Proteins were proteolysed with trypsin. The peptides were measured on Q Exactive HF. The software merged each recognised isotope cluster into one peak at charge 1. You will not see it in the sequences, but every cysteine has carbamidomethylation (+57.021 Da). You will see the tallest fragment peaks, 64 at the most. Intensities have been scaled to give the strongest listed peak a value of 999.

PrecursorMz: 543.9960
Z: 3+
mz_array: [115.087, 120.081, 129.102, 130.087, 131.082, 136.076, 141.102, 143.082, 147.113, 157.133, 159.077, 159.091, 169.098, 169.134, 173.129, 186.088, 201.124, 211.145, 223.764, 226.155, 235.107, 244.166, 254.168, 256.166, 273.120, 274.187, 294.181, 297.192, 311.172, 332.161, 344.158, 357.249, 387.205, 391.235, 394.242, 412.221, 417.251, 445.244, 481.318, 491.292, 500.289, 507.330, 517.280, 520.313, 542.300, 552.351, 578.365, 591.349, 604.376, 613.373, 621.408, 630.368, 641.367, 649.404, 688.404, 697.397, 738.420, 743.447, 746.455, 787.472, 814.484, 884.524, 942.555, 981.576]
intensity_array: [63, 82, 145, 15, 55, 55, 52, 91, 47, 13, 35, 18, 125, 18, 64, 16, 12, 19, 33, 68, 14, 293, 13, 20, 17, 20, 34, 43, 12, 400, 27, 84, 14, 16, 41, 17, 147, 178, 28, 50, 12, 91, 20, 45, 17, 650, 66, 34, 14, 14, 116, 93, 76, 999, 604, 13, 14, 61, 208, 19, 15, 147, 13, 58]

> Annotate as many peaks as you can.
147.113,y1
244.166,y2
357.249,y3
520.313,y4
591.349,y5
688.404,y6
787.472,y7
394.242,y7(2+)
884.524,y8
981.576,y9
491.292,y9(2+)
143.082,b2
256.166,b3
481.318,b5
552.351,b6
649.404,b7
746.455,b8
129.102,y1-H2O
130.087,y1-NH3
226.155,y2-H2O
115.087,a2
621.408,a7
141.102,int(PA-CO)
169.098,int(PA)
211.145,int(LP)
235.107,int(AY)
294.181,int(PPV)
297.192,int(KPA)
332.161,int(PAY)
391.235,int(PPPV)
445.244,int(PAYL)
542.300,int(PAYLP)
641.367,int(PVPAYL)
136.076,imm(Y)

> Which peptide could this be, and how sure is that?
- AALKPAPPPVPAYLPK (confidence 0.99)

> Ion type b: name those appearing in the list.
b2, b3, b5, b6, b7 and b8.

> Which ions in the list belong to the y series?
y1, y2, y3, y4, y5, y6, y7, y8 and y9.

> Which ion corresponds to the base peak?
The peak at m/z 649.404 is the ion b7, which here means the first 7 residues (AALKPAP), charge 1+.

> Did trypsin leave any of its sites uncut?
It has none.